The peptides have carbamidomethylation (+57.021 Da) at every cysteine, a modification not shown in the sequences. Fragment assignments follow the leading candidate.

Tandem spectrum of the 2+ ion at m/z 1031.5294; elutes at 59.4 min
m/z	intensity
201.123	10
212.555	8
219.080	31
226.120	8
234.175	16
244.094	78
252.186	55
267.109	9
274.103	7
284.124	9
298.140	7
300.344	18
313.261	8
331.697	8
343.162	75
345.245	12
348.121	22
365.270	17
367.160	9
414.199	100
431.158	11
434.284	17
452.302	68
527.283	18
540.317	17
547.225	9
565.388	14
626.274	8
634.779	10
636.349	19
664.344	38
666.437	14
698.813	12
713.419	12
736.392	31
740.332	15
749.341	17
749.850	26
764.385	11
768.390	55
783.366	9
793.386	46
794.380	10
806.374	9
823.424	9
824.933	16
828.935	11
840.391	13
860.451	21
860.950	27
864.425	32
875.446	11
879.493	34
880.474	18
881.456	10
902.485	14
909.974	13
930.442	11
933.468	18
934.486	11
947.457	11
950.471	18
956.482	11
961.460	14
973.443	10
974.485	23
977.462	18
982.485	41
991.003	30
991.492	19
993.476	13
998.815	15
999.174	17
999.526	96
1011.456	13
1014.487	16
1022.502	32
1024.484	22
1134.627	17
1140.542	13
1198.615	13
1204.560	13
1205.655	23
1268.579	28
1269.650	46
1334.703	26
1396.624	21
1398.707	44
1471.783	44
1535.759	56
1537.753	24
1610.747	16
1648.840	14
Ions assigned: y2 +TK[Label:2H(4)] 252.186, y3 +I 365.270, y4 +S 452.302, y5 +I 565.388, y6 +T 666.437, y10 1198.615, y11 +A 1269.650, y12 +E 1398.707, y13 +H 1535.759, y13(2+) 768.390, y14 +I 1648.840, y14(2+) 824.933, y15(2+) +A 860.451, y16(2+) +V 909.974, b2 +DQ 244.094, b3 +V 343.162, b4 +A 414.199, b5 +I 527.283, b6 +H 664.344, b7 +E 793.386, b8 +A 864.425, b9 +M[Oxidation] 1011.456, b11 +EQ 1268.579, b11(2+) 634.779, b12 +Q 1396.624, b12(2+) 698.813, b13(2+) +T 749.341, b14 +I 1610.747, y2-H2O 234.175, y4-H2O 434.284, y10-CH4SO 1134.627, y12-CH4SO 1334.703, y13-CH4SO(2+) 736.392, b11-CH4SO 1204.560, b11-NH3(2+) 626.274, b13-H2O(2+) 740.332, b15-H2O(2+) 840.391, b17-H2O(2+) 947.457, a6 636.349, precursor-CH4SO(2+) 999.526, internal IS 201.123, internal AM[Oxidation] 219.080, internal HE 267.109, internal EAM[Oxidation] 348.121, b13(2+) 13C 749.850, y15(2+) 13C 860.950
Plausible peptides:
1. DQVAIHEAM[Oxidation]EQQTISITK[Label:2H(4)] (99%)
Modifications: oxidation on M9 and a SILAC label on K18
Mass error: +4.5 ppm
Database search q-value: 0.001
Protein match: DNA replication licensing factor MCM6 (MCM6, Q14566)
Measured neutral mass: 2061.044 Da
Order not fixed by the main ion series: D1-Q2, E10-Q11, T17-K18

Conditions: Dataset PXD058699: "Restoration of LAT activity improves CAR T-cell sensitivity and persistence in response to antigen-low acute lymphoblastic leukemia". The sample was obtained from Homo sapiens. The sample: strain: Jurkat (CD22BBz CAR clone) co-incubated with NALM6; material: cells; time: 15 min co-incubation; extract: phosphopeptides (TiO2 and Fe-NTA enrichment); fraction: high pH fraction 11. The protease here was trypsin. Mass spectrometer Q Exactive HF-X, fragmentation HCD.